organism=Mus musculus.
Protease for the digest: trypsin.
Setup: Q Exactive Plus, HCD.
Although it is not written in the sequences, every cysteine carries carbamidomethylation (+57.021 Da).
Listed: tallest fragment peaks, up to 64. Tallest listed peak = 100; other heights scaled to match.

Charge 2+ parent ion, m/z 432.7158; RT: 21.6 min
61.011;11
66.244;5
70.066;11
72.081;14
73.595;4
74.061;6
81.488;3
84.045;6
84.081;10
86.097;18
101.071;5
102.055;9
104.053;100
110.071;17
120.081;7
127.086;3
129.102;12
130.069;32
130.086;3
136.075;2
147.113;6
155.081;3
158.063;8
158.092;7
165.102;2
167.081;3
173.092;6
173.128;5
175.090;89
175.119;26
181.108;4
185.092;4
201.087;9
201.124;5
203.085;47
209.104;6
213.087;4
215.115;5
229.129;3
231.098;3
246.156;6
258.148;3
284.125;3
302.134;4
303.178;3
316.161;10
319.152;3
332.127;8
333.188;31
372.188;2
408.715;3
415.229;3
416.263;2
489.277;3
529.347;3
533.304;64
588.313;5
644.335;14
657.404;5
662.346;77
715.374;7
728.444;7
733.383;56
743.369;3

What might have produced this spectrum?
MAETVSAR (confidence 0.99)

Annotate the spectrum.
V immonium	72.081
T immonium	74.061
E-H2O immonium	84.045
E immonium	102.055
M immonium	104.053
y1-NH3	158.092
internal AE-CO	173.092
internal TV-CO	173.128
a2	175.090
y1	175.119
internal AE	201.087
internal TV	201.124
b2	203.085
internal ET-H2O	213.087
y2-NH3	229.129
internal ET	231.098
y2	246.156
y5-H2O²⁺	258.148
internal AET-H2O	284.125
internal AET	302.134
y3-NH3	316.161
b3	332.127
y3	333.188
y4-NH3	415.229
y5	533.304
y6-H2O	644.335
y6	662.346
y7-H2O	715.374
y7	733.383
Likely co-fragmented peptide: HAQIIAGR (2+), giving b2 209.104, y3 303.178, y4 416.263, y5 529.347, y6 657.404, y7 728.444